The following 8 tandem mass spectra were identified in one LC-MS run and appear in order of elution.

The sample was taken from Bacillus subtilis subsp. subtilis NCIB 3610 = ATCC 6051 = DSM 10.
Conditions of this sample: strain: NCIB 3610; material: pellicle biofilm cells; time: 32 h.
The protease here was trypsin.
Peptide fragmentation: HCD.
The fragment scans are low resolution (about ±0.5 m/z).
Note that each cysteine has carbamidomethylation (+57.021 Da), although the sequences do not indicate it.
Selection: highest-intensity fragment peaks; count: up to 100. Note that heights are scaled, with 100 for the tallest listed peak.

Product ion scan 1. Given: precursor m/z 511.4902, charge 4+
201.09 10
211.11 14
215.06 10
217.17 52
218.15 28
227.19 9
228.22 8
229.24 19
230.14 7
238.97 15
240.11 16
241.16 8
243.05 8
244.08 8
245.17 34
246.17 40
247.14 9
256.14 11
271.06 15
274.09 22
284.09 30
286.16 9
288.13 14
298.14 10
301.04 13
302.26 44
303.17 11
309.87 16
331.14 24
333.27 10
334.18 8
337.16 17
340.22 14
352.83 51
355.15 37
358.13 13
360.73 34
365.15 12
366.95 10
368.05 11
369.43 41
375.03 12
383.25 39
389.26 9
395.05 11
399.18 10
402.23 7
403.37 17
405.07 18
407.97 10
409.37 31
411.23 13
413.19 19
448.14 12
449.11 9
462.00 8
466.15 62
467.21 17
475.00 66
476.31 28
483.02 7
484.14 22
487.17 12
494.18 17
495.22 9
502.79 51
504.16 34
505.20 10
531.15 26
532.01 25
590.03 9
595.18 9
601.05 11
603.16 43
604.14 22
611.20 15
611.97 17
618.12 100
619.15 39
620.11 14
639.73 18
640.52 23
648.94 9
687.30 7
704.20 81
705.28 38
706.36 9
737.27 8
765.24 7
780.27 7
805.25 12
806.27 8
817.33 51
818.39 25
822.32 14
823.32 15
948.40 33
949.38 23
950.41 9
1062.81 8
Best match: MRSENFGCLMITHYQR
Assignment confidence: near certain
Monoisotopic mass: 2041.9285 Da
Precursor mass error: +1.6 ppm
Intensity explained: 44%
Cleavages seen: 12 of 15
Precursor neutral mass: 2041.932 Da
Peaks accounted for: 271.06 = b2-NH3 | 288.13 = b2 | 302.26 = y4^2 | 352.83 = y5^2 | 375.03 = b3 | 383.25 = b6^2 | 409.37 = y6^2 | 448.14 = y3-H2O | 466.15 = y3 | 467.21 = y3 M+1 | 504.16 = b4 | 505.20 = b4 M+1 | 531.15 = y8^2 | 603.16 = y4 | 604.14 = y4 M+1 | 611.20 = y9^2 | 618.12 = b5 | 619.15 = b5 M+1 | 639.73 = y10^2 | 687.30 = y5-NH3 | 704.20 = y5 | 705.28 = y5 M+1 | 737.27 = a6 | 765.24 = b6 | 780.27 = b13-H2O^2 | 805.25 = b7-NH3 | 806.27 = b7-NH3 M+1 | 817.33 = y6 | 818.39 = y6 M+1 | 822.32 = b7 | 948.40 = y7 | 949.38 = y7 M+1

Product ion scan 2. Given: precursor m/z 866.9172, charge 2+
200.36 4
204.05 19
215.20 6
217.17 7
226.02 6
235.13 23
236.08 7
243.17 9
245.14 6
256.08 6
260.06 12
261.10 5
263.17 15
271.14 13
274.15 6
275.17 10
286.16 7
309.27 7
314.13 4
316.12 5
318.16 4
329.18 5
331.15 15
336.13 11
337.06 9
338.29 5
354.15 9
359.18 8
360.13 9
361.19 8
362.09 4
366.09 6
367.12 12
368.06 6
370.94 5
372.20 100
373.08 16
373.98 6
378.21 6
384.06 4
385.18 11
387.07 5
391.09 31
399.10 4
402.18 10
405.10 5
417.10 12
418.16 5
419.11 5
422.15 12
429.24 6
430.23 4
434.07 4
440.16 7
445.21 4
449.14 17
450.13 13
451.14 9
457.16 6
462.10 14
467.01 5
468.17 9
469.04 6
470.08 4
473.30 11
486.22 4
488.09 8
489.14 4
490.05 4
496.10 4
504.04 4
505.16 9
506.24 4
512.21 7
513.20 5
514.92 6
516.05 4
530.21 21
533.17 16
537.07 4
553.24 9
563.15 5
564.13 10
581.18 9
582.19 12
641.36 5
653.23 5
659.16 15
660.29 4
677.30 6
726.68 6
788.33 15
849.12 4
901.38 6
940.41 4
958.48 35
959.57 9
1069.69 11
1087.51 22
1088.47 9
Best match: MMQAALEGLEEGTPAGK
Assignment confidence: near certain
Monoisotopic mass: 1731.8172 Da
Precursor mass error: +1.6 ppm
Intensity explained: 43%
Cleavages seen: 14 of 16
Precursor neutral mass: 1731.820 Da
Peaks accounted for: 204.05 = y2 | 235.13 = a2 | 263.17 = b2 | 275.17 = y3 | 354.15 = y4-H2O | 372.20 = y4 | 391.09 = b3 | 434.07 = a4 | 462.10 = b4 | 473.30 = y5 | 505.16 = a5 | 512.21 = y6-H2O | 530.21 = y6 | 533.17 = b5 | 641.36 = y7-H2O | 659.16 = y7 | 660.29 = y7 M+1 | 788.33 = y8 | 901.38 = y9 | 940.41 = y10-H2O | 958.48 = y10 | 959.57 = y10 M+1 | 1087.51 = y11 | 1088.47 = y11 M+1

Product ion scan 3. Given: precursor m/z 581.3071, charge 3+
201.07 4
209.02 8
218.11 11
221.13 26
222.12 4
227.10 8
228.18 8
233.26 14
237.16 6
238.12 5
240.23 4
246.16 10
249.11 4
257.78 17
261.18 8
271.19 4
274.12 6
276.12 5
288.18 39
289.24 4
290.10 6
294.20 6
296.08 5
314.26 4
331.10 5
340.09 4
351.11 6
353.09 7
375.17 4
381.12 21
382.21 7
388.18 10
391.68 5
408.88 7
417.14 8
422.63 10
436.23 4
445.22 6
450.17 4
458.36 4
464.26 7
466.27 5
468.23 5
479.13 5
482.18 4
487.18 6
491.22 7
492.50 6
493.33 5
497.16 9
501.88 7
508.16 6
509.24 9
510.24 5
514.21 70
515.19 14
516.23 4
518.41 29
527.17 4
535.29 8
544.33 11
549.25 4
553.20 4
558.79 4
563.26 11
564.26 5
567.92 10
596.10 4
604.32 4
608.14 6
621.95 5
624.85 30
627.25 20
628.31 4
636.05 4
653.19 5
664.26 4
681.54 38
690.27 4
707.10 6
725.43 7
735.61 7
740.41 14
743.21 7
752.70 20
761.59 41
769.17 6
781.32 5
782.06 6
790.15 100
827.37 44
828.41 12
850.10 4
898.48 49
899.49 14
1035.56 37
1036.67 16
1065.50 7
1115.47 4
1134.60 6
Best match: YGCINVHASLLPELR
Assignment confidence: near certain
Monoisotopic mass: 1740.8981 Da
Precursor mass error: +0.8 ppm
Intensity explained: 64%
Cleavages seen: 13 of 14
Precursor neutral mass: 1740.899 Da
Peaks accounted for: 209.02 = y3^2 | 221.13 = b2 | 257.78 = y4^2 | 288.18 = y2 | 353.09 = a3 | 381.12 = b3 | 382.21 = b3 M+1 | 417.14 = y3 | 422.63 = b7^2 | 497.16 = y4-NH3 | 509.24 = y9-H2O^2 | 514.21 = y4 | 515.19 = y4 M+1 | 518.41 = y9^2 | 567.92 = y10^2 | 608.14 = b5 | 624.85 = y11^2 | 627.25 = y5 | 628.31 = y5 M+1 | 681.54 = y12^2 | 690.27 = b6-NH3 | 740.41 = y6 | 761.59 = y13^2 | 790.15 = y14^2 | 827.37 = y7 | 828.41 = y7 M+1 | 898.48 = y8 | 899.49 = y8 M+1 | 1035.56 = y9 | 1036.67 = y9 M+1 | 1115.47 = b10 | 1134.60 = y10

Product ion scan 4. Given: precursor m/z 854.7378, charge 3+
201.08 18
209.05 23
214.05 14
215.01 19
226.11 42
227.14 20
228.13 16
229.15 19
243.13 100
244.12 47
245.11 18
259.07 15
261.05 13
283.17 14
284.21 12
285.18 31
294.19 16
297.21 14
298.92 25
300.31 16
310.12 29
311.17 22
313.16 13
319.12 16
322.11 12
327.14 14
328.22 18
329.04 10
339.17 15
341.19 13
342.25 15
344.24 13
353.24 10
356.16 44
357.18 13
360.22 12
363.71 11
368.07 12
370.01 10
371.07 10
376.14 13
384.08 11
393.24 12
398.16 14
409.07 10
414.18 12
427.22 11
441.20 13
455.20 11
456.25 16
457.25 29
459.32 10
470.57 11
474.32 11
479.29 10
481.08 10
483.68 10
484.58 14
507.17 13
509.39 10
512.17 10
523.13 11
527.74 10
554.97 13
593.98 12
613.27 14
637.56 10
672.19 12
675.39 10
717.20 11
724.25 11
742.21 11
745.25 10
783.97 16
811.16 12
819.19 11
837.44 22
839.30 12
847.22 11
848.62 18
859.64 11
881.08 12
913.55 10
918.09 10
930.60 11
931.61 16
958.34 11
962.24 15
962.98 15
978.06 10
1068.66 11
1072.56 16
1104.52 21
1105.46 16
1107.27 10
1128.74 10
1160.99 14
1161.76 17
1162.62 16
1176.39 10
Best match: NQLANVVEWEEFRDDM(ox)IFYK
Assignment confidence: very likely
Monoisotopic mass: 2561.1897 Da
Precursor mass error: +0.7 ppm
Intensity explained: 21%
Cleavages seen: 7 of 19
Precursor neutral mass: 2561.192 Da
Peaks accounted for: 226.11 = b2-NH3 | 243.13 = b2 | 310.12 = y2 | 328.22 = a3 | 356.16 = b3 | 357.18 = b3 M+1 | 427.22 = b4 | 457.25 = y3 | 717.20 = y5 | 962.24 = y14^2 | 1068.66 = y16^2

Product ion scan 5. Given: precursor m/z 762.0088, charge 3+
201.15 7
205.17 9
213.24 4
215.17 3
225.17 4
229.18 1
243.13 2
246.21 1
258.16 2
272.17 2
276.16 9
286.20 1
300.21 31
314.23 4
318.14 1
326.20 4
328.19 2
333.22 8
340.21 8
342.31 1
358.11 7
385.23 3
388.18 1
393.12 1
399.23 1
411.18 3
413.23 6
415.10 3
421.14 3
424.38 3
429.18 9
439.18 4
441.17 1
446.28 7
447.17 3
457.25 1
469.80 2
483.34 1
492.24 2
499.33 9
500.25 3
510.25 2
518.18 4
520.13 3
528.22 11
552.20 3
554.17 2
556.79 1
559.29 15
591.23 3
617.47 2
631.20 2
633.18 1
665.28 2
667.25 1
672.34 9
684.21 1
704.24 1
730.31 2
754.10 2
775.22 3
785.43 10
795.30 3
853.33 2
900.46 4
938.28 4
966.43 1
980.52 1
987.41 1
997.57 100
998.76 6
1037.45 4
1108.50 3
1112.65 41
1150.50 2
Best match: ERESDPSLTMFNYWYSMK
Assignment confidence: very likely
Monoisotopic mass: 2282.9976 Da
Precursor mass error: +3.0 ppm
Intensity explained: 38%
Cleavages seen: 3 of 17
Precursor neutral mass: 2283.005 Da
Peaks accounted for: 300.21 = b5-H2O^2 | 415.10 = b3 | 439.18 = y6^2 | 499.33 = b9-H2O^2 | 528.22 = y4 | 997.57 = b9-H2O | 998.76 = b9-H2O M+1

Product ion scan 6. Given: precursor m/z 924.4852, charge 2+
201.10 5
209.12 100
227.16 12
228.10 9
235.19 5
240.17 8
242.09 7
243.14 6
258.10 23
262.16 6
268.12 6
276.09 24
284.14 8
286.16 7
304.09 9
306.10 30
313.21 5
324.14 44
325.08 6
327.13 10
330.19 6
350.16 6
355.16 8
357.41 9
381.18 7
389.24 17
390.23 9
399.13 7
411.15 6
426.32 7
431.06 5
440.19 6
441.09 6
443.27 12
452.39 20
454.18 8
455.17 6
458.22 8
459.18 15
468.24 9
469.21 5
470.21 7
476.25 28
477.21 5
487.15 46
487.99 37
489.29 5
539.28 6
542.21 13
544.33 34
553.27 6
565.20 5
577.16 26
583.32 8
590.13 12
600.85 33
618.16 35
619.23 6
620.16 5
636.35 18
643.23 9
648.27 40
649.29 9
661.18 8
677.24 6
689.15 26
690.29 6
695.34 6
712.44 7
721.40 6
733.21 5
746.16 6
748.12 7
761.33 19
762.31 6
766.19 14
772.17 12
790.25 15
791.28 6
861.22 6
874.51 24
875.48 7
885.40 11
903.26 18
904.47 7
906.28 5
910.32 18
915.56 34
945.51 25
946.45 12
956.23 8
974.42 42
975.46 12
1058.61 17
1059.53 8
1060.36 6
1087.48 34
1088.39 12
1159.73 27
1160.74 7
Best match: HADYMATLALIATSIEK
Assignment confidence: near certain
Monoisotopic mass: 1846.9499 Da
Precursor mass error: +3.2 ppm
Intensity explained: 68%
Cleavages seen: 14 of 16
Precursor neutral mass: 1846.956 Da
Peaks accounted for: 209.12 = b2 | 258.10 = y2-H2O | 276.09 = y2 | 306.10 = b3-H2O | 324.14 = b3 | 389.24 = y3 | 452.39 = b8^2 | 458.22 = y4-H2O | 459.18 = a4 or y4-NH3 | 476.25 = y4 | 477.21 = y4 M+1 | 487.15 = b4 | 544.33 = b10^2 | 577.16 = y5 | 590.13 = a5 | 600.85 = b11^2 | 618.16 = b5 | 619.23 = b5 M+1 | 636.35 = b12^2 | 648.27 = y6 | 649.29 = y6 M+1 | 661.18 = a6 | 689.15 = b6 | 690.29 = b6 M+1 | 761.33 = y7 | 772.17 = b7-H2O | 790.25 = b7 | 791.28 = b7 M+1 | 874.51 = y8 | 875.48 = y8 M+1 | 885.40 = b8-H2O | 903.26 = b8 | 915.56 = precursor-H2O^2 | 945.51 = y9 | 946.45 = y9 M+1 | 974.42 = b9 | 975.46 = b9 M+1 | 1058.61 = y10 | 1059.53 = y10 M+1 | 1087.48 = b10 | 1088.39 = b10 M+1 | 1159.73 = y11 | 1160.74 = y11 M+1

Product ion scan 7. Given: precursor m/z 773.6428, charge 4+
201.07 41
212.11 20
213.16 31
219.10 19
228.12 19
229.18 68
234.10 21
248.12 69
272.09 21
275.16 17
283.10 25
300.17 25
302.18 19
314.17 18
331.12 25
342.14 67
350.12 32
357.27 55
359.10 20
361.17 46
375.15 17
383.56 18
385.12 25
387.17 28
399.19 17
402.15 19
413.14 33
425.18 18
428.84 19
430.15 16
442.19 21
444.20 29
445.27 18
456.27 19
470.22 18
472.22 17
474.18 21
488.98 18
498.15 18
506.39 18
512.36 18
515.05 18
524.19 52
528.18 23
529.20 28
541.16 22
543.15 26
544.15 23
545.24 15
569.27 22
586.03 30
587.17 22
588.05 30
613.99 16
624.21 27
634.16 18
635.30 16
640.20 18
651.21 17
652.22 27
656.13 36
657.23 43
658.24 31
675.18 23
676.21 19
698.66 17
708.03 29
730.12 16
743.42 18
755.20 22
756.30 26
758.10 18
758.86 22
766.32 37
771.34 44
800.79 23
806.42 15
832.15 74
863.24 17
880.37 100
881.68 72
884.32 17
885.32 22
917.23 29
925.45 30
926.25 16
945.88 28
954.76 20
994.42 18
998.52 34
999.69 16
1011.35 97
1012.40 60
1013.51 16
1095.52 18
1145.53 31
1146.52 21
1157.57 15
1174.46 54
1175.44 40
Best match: LVSFDIPATEEQVFTTSMATAQHIAQQK
Assignment confidence: near certain
Monoisotopic mass: 3090.5332 Da
Precursor mass error: +2.9 ppm
Intensity explained: 12%
Cleavages seen: 9 of 27
Precursor neutral mass: 3090.542 Da
Peaks accounted for: 213.16 = b2 | 275.16 = y2 | 300.17 = b3 | 456.27 = y4-H2O | 474.18 = y4 | 588.05 = y16^3 | 613.99 = y11^2 | 708.03 = y13^2 | 832.15 = y15^2 | 881.68 = y16^2 | 1095.52 = y10

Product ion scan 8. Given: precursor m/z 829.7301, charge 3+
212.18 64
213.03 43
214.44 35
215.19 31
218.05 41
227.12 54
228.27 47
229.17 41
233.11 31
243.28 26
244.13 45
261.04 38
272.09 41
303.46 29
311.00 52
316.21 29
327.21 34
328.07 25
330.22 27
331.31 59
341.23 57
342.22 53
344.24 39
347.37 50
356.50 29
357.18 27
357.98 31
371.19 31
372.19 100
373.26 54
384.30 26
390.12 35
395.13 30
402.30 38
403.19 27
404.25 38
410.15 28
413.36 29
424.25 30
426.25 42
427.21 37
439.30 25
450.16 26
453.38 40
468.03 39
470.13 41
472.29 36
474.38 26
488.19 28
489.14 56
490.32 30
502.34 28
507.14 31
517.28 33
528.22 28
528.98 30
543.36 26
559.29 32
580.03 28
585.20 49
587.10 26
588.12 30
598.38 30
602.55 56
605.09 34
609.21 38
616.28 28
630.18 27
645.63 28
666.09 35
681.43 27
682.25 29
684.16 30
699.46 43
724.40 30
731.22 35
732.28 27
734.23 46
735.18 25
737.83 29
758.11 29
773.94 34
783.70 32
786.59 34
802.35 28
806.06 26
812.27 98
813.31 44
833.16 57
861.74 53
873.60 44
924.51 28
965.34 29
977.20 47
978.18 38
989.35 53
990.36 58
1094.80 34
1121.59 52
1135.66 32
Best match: (pyro)-QIFYPNETYEVMEEEISALAK
Assignment confidence: very likely
Monoisotopic mass: 2486.1563 Da
Precursor mass error: +4.9 ppm
Intensity explained: 15%
Cleavages seen: 8 of 20
Precursor neutral mass: 2486.168 Da
Peaks accounted for: 218.05 = y2 | 331.31 = y3 | 344.24 = a3 | 372.19 = b3 | 384.30 = y4-H2O | 402.30 = y4 | 489.14 = y5 | 602.55 = y6 | 977.20 = y17^2 | 989.35 = y9 | 1135.66 = b19^2